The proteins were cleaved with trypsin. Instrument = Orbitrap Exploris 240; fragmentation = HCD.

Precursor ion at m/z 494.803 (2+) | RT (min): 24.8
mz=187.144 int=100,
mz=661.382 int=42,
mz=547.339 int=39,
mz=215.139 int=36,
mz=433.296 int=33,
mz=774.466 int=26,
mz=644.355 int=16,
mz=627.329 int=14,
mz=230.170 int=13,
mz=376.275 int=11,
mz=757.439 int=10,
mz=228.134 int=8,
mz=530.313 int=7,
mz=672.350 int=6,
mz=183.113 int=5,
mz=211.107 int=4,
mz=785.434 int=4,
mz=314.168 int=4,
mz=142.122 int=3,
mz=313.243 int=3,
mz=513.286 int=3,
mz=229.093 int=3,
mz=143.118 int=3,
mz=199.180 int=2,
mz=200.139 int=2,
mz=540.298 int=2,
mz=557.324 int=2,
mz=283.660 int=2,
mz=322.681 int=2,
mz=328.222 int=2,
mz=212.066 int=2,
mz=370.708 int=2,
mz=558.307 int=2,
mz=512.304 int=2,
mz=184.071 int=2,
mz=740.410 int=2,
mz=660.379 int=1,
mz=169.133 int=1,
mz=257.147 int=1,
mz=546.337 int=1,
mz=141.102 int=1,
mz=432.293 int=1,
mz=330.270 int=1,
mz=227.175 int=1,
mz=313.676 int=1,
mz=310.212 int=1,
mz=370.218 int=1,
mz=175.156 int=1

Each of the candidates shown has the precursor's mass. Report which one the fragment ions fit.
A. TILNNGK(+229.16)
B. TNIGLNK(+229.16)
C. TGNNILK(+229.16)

(A)

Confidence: confident, 98%
Marked peaks:
  376.28 y1
  433.30 y2
  547.34 y3
  661.38 y4
  774.47 y5
  215.14 b2
  328.22 b3
  530.31 y3-NH3
  644.36 y4-NH3
  322.68 y4-NH3++
  757.44 y5-NH3
  310.21 b3-H2O
  187.14 a2
  199.18 int. IL-CO
  200.14 int. LN-CO
  227.18 int. IL
  228.13 int. LN
  229.09 int. NN
  230.17 tag ion